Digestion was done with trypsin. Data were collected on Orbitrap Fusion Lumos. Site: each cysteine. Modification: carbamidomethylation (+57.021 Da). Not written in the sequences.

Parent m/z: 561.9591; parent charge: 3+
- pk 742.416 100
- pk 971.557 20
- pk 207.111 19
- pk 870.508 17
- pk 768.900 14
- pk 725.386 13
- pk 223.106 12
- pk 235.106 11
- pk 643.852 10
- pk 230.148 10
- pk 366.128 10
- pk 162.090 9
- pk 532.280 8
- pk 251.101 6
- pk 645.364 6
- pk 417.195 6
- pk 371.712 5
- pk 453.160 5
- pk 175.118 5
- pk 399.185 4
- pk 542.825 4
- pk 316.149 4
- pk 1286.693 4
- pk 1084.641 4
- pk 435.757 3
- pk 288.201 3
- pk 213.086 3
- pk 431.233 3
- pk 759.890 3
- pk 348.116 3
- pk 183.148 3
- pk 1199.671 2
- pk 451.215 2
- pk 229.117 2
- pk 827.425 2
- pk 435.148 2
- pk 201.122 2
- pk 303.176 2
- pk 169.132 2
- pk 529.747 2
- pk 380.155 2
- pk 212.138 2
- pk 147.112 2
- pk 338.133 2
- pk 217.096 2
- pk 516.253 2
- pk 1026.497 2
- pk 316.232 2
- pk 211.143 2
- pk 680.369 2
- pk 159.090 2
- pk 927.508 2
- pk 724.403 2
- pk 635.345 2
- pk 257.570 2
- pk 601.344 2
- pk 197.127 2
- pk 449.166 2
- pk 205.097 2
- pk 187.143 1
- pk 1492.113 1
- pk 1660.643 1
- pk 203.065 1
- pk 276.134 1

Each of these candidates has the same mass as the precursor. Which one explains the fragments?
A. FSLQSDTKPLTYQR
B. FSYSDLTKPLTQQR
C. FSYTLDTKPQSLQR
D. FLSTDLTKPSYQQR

B, namely FSYSDLTKPLTQQR. Ion types: b and y; matched: 6 for A, 18 for B, 7 for C and 4 for D.

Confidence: high, 99%
Peak labels: 175.118: y(1), 183.148: internal PL-CO, 201.122: internal DL-CO, 203.065: internal SD, 207.111: a(2), 211.143: internal PL, 212.138: internal TK-H2O, 217.096: b(2)-H2O, 223.106: internal SY-CO, 229.117: internal DL, 230.148: internal TK, 235.106: b(2), 251.101: internal SY, 303.176: y(2), 316.149: internal SDL, 338.133: internal SYS, 348.116: internal YSD-H2O, 366.128: internal YSD, 371.712: y(6) 2+, 380.155: b(3)-H2O, 417.195: internal SDLT, 431.233: y(3), 435.757: y(7) 2+, 453.160: internal SYSD, 532.280: y(4), 542.825: y(9) 2+, 635.345: y(11)-NH3 2+, 643.852: y(11) 2+, 645.364: y(5), 724.403: y(6)-H2O, 725.386: y(12) 2+, 742.416: y(6), 759.890: y(13)-H2O 2+, 768.900: y(13) 2+, 870.508: y(7), 971.557: y(8), 1084.641: y(9), 1199.671: y(10), 1286.693: y(11)